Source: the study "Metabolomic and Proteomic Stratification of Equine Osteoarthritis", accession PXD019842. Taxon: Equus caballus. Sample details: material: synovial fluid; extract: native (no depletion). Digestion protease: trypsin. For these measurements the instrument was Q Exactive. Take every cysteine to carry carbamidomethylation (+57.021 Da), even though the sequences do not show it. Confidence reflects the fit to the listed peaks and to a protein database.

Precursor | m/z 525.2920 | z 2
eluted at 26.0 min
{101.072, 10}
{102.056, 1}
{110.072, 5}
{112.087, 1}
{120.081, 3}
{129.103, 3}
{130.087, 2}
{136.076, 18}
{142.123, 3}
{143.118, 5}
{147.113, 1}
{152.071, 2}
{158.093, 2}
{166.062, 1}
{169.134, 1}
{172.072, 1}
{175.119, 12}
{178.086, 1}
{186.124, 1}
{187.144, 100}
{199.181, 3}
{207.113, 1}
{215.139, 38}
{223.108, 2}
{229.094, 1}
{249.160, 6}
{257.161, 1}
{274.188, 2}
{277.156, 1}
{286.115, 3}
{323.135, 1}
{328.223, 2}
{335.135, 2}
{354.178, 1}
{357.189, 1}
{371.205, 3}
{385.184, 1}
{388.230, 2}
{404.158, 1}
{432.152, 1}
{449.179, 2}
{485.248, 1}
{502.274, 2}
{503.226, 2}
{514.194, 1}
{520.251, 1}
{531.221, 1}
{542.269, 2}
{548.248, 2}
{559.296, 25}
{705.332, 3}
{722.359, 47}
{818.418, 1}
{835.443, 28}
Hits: {"TLIHDVN[Ammonia-loss]VR": "70%"}
Neutral mass: 1048.569 Da
Peak annotations:
187.144 → a2
722.359 → y6
215.139 → b2
835.443 → y7
175.119 → y1
110.072 → imm(H)
705.332 → y6-NH3
371.205 → y3
274.188 → y2
449.179 → HDVN[Ammonia-loss] internal
158.093 → y1-NH3
328.223 → b3
257.161 → y2-NH3
112.087 → imm(R-NH3)
818.418 → y7-NH3
354.178 → y3-NH3